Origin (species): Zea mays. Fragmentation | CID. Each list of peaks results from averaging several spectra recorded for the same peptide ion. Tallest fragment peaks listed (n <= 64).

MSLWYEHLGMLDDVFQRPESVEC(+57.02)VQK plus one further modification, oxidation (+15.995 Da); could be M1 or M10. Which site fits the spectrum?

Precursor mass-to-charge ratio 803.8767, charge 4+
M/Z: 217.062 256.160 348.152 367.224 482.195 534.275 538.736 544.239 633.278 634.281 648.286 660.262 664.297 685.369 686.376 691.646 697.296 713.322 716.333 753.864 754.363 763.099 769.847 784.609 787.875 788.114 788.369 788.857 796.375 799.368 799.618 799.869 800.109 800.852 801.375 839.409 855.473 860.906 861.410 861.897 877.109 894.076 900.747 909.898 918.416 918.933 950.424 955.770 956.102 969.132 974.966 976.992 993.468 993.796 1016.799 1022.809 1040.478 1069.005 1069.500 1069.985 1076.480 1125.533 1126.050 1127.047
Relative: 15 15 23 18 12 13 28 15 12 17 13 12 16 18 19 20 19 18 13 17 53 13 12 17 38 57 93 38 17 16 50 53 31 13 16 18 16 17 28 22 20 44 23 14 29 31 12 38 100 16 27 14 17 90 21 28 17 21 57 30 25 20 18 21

On the basis of b8++ at 538.736, y23+++ at 955.770 and b8 at 1076.480, the site that fits is M1, not M10. M1 is the modified position, so the peptide reads M(+15.99)SLWYEHLGMLDDVFQRPESVEC(+57.02)VQK.

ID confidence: almost certain, 98%
Peak identities: 217.062 is b2-H2O, 348.152 is b3, 482.195 is b7++, 534.275 is y4, 538.736 is b8++, 697.296 is b5, 713.322 is b17+++, 753.864 is y12++, 787.875 is p-CH4SO++++, 788.114 is p-CH4SO++++ isotope, 788.369 is p-CH4SO++++ 2nd isotope, 796.375 is y20+++, 799.368 is p-H2O++++, 799.618 is p-NH3++++, 799.869 is p-NH3++++ isotope, 800.109 is p-NH3++++ 2nd isotope, 839.409 is y21+++, 860.906 is y14++, 861.410 is y14++ isotope, 861.897 is y14++ 2nd isotope, 909.898 is y15-NH3++, 918.416 is y15++, 918.933 is y15++ isotope, 955.770 is y23+++, 956.102 is y23+++ isotope, 974.966 is y16++, 993.468 is y24+++, 1022.809 is b25+++, 1040.478 is y17++, 1069.005 is y18++, 1069.500 is b17++, 1069.985 is b17++ isotope, 1076.480 is b8, 1125.533 is y19++, 1126.050 is y19++ isotope